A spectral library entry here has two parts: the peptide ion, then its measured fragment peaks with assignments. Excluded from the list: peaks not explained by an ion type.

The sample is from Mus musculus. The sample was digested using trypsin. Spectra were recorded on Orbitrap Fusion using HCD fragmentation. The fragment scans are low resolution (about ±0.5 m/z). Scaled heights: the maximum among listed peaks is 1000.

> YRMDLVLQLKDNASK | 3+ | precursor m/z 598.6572
1) 129.1   904 y1-18
2) 136.1   713 immonium Y
3) 147.1   384 y1
4) 401.2   298 y4-18
5) 508.8   364 y9(2+)
6) 662.4   417 y6
7) 679.4   811 b5
8) 775.5   534 y7
9) 778.4   1000 b6
10) 779.5   567 b6 isotope
11) 886.4   238 y8-17
12) 891.5   540 b7
13) 892.5   290 b7 isotope
14) 903.5   323 y8
15) 1019.6   361 b8
16) 1020.6   257 b8 isotope
Probability: 99%

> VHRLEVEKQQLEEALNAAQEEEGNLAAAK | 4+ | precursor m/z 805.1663
1) 129.1   140 y1-18
2) 200.2   109 y2-18
3) 218.2   134 y2
4) 289.2   129 y3
5) 360.3   159 y4
6) 564.2   247 b14(3+)
7) 639.9   376 b16(3+)
8) 644.4   415 y7
9) 645.4   139 y7 isotope
10) 663.6   675 b17(3+)
11) 681.1   166 b11(2+)
12) 745.7   174 b12(2+)
13) 772.8   143 b20(3+)
14) 773.5   437 y8
15) 774.5   120 y8 isotope
16) 836.6   171 b14-18(2+)
17) 845.7   712 b14(2+)
18) 902.3   1000 y9 or b15(2+)
19) 959.3   787 b16(2+)
20) 994.8   567 b17(2+) or y27(3+)
21) 1013.6   112 y10-18
22) 1030.3   614 b18(2+)
23) 1031.5   712 y10
24) 1032.5   247 y10 isotope
25) 1094.3   219 b19(2+)
26) 1142.6   182 y11-17
27) 1159.5   329 y11
28) 1160.7   140 y11 isotope
Probability: 99%

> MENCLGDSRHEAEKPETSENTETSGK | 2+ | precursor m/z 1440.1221
1) 129.2   64 y1-18
2) 392.2   114 y4
3) 622.3   110 y6
4) 736.4   142 y7
5) 763.4   74 b7
6) 952.4   119 y9
7) 1050.2   111 y19-18(2+)
8) 1053.5   118 y10
9) 1054.6   88 y10 isotope
10) 1059.2   1000 y19(2+)
11) 1144.8   72 y21(2+)
12) 1272.6   108 b11
13) 1279.6   434 y12
14) 1280.6   202 y12 isotope
15) 1295.2   114 b23(2+)
16) 1310.3   162 y24(2+)
17) 1431.4   355 parent-18(2+)
Probability: 99%

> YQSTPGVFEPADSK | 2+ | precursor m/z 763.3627
1) 129.2   173 y1-18
2) 147.1   85 y1
3) 234.1   117 y2
4) 274.2   100 b2-18
5) 275.1   176 b2-17
6) 292.1   638 b2
7) 361.2   157 b3-18
8) 379.1   93 b3
9) 462.2   161 b4-18
10) 517.3   672 y5
11) 518.3   143 y5 isotope
12) 524.0   119 y10(2+)
13) 646.3   108 y6
14) 793.4   212 y7
15) 949.5   107 y9
16) 1046.5   1000 y10
17) 1047.5   457 y10 isotope
18) 1147.6   119 y11
19) 1234.6   401 y12
20) 1235.6   201 y12 isotope
Probability: 99%